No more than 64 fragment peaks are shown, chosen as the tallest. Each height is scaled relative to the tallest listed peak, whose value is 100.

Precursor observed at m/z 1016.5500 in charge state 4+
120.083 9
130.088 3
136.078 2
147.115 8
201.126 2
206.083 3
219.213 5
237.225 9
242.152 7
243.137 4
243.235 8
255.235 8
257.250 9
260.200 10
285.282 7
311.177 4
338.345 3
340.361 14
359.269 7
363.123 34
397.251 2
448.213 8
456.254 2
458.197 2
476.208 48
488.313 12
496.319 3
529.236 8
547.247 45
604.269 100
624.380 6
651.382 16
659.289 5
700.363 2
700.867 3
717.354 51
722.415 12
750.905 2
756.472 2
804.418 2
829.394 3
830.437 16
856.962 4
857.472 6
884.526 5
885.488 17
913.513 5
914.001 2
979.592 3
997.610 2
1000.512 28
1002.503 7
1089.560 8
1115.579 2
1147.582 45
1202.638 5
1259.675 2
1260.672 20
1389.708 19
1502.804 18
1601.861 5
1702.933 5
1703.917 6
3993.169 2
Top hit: AYEIAGLLGDIGGQMGLFIGASILTVLELFDYAYEVIK, 90%
Mods: none
Matched intensity: 34%
Stretches of unproven order: A1-L24
Peak labels: 120.083 [imm. F], 130.088 [y1-NH3+], 136.078 [imm. Y], 147.115 [y1+], 242.152 [internal-IAG], 260.200 [y2+], 359.269 [y3+], 488.313 [y4+], 651.382 [y5+], 700.363 [b7-H2O+], 722.415 [y6+], 885.488 [y7+], 1000.512 [y8+], 1147.582 [y9+], 1260.672 [y10+], 1389.708 [y11+], 1502.804 [y12+], 1601.861 [y13+], 1702.933 [y14+]

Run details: The specimen is from Homo sapiens. Proteolysis: trypsin. Which fragmentation method? HCD.